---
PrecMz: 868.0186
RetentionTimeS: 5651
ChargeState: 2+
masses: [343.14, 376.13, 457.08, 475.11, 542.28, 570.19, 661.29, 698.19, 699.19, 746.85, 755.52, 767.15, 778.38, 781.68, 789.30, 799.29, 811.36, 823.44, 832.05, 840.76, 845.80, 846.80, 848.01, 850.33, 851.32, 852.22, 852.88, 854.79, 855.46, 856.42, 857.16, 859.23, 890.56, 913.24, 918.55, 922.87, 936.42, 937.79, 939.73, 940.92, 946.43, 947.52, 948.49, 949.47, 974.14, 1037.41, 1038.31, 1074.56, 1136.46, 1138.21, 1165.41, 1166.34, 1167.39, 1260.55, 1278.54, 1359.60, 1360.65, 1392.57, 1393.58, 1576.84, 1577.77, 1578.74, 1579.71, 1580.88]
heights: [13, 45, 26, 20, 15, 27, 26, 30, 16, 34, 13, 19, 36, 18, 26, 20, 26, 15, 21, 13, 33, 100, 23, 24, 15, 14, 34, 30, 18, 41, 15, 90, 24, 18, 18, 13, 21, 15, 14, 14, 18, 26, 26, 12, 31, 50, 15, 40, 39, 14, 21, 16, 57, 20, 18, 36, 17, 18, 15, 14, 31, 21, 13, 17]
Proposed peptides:
#1 (tmt)-LNLQTFQWVK(tmt) | almost certain, 99%
Chemical formula: C77[13C]8H133N17[15N]2O19
Monoisotopic mass: 1734.0234 Da
Precursor error: -0.4 ppm
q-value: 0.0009
Protein match: Kelch domain-containing protein 10 (KLHDC10, Q6PID8)
Protein positions: 346-355
Order taken from the database: none
Peak annotations:
| m/z | ion |
|---|---|
| 859.23 | precursor-H2O++ |
| 1037.41 | y6+ |
| 376.13 | y1+ |
| 1074.56 | b7+ |
| 1359.60 | b9+ |
| 698.19 | b4+ |
| 570.19 | b3+ |
| 457.08 | b2+ |
| 789.30 | y4+ |
| 661.29 | y3+ |
| 936.42 | y5+ |
| 1165.41 | y7+ |
| 475.11 | y2+ |
| 1260.55 | b8+ |
| 799.29 | b5+ |
| 946.43 | b6+ |
| 1392.57 | y9+ |
| 1278.54 | y8+ |
| 1360.65 | b9+ iso1 |
| 699.19 | b4+ iso1 |
| 1166.34 | y7+ iso1 |
| 1038.31 | y6+ iso1 |
| 542.28 | a3+ |
| 1393.58 | y9+ iso1 |
| 343.14 | b1+ |

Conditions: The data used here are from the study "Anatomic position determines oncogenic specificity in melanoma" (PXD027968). Sampled organism(s): Homo sapiens. Sample details: strain: WM3918; material: melanoma cells; genotype: CRKL overexpression; extract: anti-V5 immunoprecipitation; multiplexed groups: V5-tagged CRKL bait (6 replicates) and untagged CRKL control (5 replicates). Cleavage enzyme: trypsin. Recorded with CID fragmentation (instrument: Orbitrap Fusion Lumos). Low-resolution MS/MS; allow 0.5 m/z on fragment masses.